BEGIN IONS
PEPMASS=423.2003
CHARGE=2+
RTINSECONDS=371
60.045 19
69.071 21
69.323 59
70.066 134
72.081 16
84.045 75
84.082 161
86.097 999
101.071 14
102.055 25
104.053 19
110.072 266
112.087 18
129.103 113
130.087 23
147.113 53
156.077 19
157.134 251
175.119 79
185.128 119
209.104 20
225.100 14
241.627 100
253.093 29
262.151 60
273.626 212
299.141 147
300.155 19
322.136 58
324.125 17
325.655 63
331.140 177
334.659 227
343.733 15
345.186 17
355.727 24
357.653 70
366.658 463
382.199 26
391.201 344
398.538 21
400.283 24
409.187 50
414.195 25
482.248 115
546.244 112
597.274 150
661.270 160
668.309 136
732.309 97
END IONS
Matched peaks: 60.045 imm(S), 86.097 imm(L/I), 104.053 imm(M), 110.072 imm(H), 112.087 imm(R-17), 157.134 a2, 175.119 y1, 185.128 b2, 225.100 int(DH-28), 241.627 y4-64^2, 253.093 int(DH), 262.151 y2, 273.626 y4^2, 299.141 y5-64^2, 300.155 b3, 322.136 y5-18^2, 331.140 y5^2, 334.659 y6-64^2, 345.186 y3-64, 357.653 y6-18^2, 366.658 y6^2, 391.201 p-64^2, 409.187 y3, 414.195 p-18^2, 482.248 y4-64, 546.244 y4, 597.274 y5-64, 661.270 y5, 668.309 y6-64, 732.309 y6
Top hit: IADHM[+15.9949]SR
Certainty: near certain
Modifications: oxidation on M5; Molecular formula: C33H56N12O12S; Error: -0.1 ppm; Intensity explained: 83%; Cleavages seen: 6 of 6; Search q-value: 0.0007

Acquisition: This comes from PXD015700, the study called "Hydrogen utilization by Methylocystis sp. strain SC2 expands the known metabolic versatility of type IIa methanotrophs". Taxonomy: Methylocystis hydrogenophila. Sample details: strain: SC2; material: cells. Enzyme used for proteolysis: trypsin. Spectrometer: Q Exactive.